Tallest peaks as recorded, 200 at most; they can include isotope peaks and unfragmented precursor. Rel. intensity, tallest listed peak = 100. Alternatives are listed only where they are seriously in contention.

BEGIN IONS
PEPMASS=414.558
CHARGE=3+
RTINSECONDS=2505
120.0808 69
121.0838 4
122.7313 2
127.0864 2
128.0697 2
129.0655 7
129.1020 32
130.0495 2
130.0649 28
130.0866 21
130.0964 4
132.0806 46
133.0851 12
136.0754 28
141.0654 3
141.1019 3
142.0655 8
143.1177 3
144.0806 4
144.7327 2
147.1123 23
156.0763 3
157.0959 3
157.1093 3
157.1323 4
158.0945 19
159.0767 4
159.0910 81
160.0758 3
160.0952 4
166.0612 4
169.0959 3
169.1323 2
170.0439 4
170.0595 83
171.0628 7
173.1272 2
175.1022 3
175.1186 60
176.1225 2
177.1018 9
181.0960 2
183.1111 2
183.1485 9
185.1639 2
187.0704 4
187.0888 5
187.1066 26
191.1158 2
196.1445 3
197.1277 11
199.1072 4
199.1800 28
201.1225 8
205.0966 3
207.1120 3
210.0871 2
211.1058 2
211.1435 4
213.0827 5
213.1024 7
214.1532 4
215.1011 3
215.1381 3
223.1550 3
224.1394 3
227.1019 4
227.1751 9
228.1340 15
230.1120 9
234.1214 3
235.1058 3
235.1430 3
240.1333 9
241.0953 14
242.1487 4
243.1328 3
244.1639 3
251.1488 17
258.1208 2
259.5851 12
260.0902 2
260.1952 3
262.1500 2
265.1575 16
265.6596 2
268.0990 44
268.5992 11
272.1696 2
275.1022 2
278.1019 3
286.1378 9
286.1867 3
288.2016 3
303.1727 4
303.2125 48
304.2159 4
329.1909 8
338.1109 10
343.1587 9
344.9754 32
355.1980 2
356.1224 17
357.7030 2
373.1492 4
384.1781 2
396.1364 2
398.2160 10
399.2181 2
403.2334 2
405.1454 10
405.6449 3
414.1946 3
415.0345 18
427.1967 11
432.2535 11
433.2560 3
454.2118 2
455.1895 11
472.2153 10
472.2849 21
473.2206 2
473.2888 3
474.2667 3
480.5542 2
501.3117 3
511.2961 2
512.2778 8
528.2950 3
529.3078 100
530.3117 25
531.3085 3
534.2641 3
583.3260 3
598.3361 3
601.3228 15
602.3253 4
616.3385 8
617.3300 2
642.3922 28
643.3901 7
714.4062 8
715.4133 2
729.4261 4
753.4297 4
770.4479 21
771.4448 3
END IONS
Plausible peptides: {"WADVQLPEKR": "99%"}
Mods: none
Theoretical neutral mass: 1240.6564 Da
Backbone bonds with an ion: 9 of 9
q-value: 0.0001
Protein match: Putative helicase MOV-10 (Mov10, P23249)
Protein positions: 82-91
Residues whose order the peaks leave open: none
Peak identities:
157.11	y1-H2O
158.09	y1-NH3
159.09	imm W
160.10	imm W iso1
175.12	y1
176.12	y1 iso1
258.12	b2
265.16	y4 2+
265.66	y4 2+ iso1
286.14	ADV internal
286.19	y2-NH3
303.21	y2
304.22	y2 iso1
343.16	DVQ internal
355.20	PEK internal
373.15	b3
414.19	ADVQ internal
432.25	y3
433.26	y3 iso1
454.21	b4-H2O
472.22	b4
473.22	b4 iso1
511.30	y4-H2O
512.28	y4-NH3
528.30	y9 2+
529.31	y4
530.31	y4 iso1
642.39	y5
643.39	y5 iso1
753.43	y6-NH3
770.45	y6
771.44	y6 iso1

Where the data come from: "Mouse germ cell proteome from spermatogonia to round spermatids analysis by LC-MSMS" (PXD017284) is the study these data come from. Origin (species): Mus musculus. Sample details: material: male germ cells; fraction: fraction 3. Digest: trypsin. Measured on Q Exactive HF (HCD).